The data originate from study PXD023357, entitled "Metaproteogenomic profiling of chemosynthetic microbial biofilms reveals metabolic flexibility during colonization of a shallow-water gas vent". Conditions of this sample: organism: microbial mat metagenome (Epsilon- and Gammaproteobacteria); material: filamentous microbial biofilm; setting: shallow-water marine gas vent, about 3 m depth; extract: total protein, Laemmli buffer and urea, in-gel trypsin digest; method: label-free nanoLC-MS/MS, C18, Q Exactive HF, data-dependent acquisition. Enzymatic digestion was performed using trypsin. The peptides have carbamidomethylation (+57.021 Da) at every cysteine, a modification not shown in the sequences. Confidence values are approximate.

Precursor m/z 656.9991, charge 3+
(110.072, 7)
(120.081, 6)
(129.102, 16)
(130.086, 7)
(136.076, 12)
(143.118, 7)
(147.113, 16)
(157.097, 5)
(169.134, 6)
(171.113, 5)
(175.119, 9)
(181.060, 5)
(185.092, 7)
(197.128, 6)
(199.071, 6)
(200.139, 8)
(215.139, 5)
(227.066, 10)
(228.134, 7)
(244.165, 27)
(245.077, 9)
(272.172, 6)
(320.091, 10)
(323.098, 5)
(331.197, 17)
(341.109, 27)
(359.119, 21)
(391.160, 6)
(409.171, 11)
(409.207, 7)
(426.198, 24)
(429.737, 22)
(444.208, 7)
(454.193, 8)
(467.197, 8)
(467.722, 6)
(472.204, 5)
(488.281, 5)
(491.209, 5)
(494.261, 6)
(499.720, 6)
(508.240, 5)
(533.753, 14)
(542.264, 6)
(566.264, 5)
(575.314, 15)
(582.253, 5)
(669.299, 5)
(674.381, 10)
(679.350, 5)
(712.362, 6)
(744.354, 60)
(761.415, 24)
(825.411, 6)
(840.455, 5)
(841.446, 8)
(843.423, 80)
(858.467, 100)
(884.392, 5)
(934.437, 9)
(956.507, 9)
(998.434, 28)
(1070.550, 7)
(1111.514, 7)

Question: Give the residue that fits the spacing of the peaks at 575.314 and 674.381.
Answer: The distance between the peaks is 99.067, which fits the residue mass of valine (V), 99.068.

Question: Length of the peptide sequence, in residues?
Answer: It has 18 residues.

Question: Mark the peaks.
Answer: 147.113: y1 +K | 488.281: y4 +NNL | 575.314: y5 +S | 674.381: y6 +V | 761.415: y7 +S | 858.467: y8 +P | 429.737: y8(2+) | 320.091: b3 +GDM(+15.99) | 669.299: b6 +IVH | 884.392: b8 +TN | 998.434: b9 +N | 499.720: b9(2+) | 1111.514: b10 +L | 129.102: y1-H2O | 130.086: y1-NH3 | 840.455: y8-H2O | 841.446: y8-NH3 | 934.437: b9-CH4SO | 491.209: b9-NH3(2+) | 467.197: HTNN internal | 110.072: imm H

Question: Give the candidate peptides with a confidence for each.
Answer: GDM(+15.99)IVHTNNLPSVSNNLK
P(correct): 0.99
Competing matches: none in contention

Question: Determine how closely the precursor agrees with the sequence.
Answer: The m/z calculates to 656.9984, so the error is +1.0 ppm.

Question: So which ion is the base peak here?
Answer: The peak at m/z 858.467 comes from y8, that is, the last 8 residues (PSVSNNLK), charge 1+.

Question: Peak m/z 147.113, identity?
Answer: At m/z 147.113: y1, corresponding to the last residue (K), charge 1+.

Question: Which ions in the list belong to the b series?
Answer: b3, b6, b8, b9 and b10.